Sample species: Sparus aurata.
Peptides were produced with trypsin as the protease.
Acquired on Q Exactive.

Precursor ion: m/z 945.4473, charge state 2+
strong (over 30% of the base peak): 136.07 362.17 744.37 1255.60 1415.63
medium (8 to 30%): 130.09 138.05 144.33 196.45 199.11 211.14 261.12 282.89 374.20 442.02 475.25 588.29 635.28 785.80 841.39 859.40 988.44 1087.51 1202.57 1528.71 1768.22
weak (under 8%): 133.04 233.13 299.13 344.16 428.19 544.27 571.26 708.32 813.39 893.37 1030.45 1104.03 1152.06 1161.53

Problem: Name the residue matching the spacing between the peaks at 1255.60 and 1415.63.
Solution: Here the gap is 160.03, a match for cysteine (C) with carbamidomethylation with its residue mass of 160.03.

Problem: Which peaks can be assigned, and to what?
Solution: 588.29 [y5], 744.37 [y7 +GV], 859.40 [y8 +N[+0.9840]], 988.44 [y9 +E], 1087.51 [y10 +V], 1255.60 [y12 +PA], 1415.63 [y13 +C[+57.0215]], 708.32 [y13^2+], 1528.71 [y14 +L], 199.11 [b2 +TP], 362.17 [b3 +Y], 475.25 [b4 +L], 635.28 [b5 +C[+57.0215]], 571.26 [y5-NH3], 344.16 [b3-H2O], 233.13 [PY-CO internal], 261.12 [PY internal], 374.20 [PYL internal], 428.19 [C[+57.0215]PAV internal], 133.04 [imm. C(cam)], 136.07 [imm. Y]

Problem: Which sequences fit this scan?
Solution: TPYLC[+57.0215]PAVEN[+0.9840]GVPVC[+57.0215]GR (0.99)

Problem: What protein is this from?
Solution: trypsin (LOC115589972, A0A671UGD5), residues 198 to 214.

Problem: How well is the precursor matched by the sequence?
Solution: Theoretical m/z 945.4479; mass error -0.6 ppm.

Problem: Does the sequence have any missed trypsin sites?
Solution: No, none.

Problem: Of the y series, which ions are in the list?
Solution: y5, y7, y8, y9, y10, y12, y13 and y14.